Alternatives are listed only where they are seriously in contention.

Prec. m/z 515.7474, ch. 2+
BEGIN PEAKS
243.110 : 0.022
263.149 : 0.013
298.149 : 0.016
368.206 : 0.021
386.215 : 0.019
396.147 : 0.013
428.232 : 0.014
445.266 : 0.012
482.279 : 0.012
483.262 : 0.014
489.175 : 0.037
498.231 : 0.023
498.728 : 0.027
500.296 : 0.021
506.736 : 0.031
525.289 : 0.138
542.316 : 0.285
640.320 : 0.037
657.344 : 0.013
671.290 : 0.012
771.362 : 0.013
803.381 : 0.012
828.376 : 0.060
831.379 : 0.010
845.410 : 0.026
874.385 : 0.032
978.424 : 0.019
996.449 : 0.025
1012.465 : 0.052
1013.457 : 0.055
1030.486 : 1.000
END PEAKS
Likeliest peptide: GQGMDPNRR - 99%
Chemical formula: C39H67N17O14S; Calculated mass: 1029.4774 Da; Precursor error: +2.7 ppm; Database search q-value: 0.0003; Protein: GDP-perosamine synthase (per, Q9A9H3); Neutral mass: 1029.480 Da
Explained peaks: y_3 at 445.266; y_4 at 542.316; y_5 at 657.344; y_7 at 845.410; b_3 at 243.110; b_5 at 489.175; y_3-NH3 at 428.232; y_4-NH3 at 525.289; y_4-NH3^2 at 263.149; y_5-NH3 at 640.320; y_6-NH3 at 771.362; y_7-NH3 at 828.376; prec-H2O^2 at 506.736; prec at 1030.486; int. PNR at 368.206

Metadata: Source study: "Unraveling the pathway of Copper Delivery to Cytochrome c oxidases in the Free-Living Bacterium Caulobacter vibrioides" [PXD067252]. This one is from Caulobacter vibrioides NA1000. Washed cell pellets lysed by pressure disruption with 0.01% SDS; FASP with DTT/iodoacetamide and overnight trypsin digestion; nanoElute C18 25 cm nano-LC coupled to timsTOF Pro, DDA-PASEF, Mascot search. Experimental condition: strain: NA1000; material: whole cells. Protease used: trypsin. Acquired on timsTOF Pro.